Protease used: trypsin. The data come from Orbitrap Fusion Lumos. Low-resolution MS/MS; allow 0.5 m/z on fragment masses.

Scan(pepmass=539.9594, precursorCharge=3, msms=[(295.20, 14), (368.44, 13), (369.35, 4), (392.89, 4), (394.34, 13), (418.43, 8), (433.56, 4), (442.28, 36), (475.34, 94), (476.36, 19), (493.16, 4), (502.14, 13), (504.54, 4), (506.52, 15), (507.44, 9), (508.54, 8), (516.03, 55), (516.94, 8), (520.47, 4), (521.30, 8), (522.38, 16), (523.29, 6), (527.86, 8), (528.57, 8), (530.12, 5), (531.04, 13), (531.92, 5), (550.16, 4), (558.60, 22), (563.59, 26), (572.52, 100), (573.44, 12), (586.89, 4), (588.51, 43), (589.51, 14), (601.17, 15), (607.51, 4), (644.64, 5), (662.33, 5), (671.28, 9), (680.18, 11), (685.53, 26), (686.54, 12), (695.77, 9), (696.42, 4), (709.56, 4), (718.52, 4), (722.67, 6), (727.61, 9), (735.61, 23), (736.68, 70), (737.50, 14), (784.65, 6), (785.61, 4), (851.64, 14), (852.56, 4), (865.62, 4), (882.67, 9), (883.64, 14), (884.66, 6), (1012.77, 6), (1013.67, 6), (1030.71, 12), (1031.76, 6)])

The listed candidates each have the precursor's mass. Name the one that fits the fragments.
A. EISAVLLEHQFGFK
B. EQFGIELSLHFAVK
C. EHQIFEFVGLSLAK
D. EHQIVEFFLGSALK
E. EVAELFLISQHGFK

EHQIVEFFLGSALK, labeled D.

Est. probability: 99%
Marked peaks:
b(9) 2+ 572.52
y(5) 475.34
b(13) 2+ 736.68
b(8) 2+ 516.03
y(6) 588.51
b(9)-H2O 2+ 563.59
y(7) 735.61
y(5) isotope 476.36
b(10) 2+ 601.17
y(9) 2+ 506.52
b(7) 883.64
y(7) 2+ 368.44
b(8) 1030.71
b(12) 2+ 680.18
b(13)-H2O 2+ 727.61
y(8) 882.67
y(4) 418.43
b(7) isotope 884.66
b(8) isotope 1031.76
b(11) 2+ 644.64
b(5) 607.51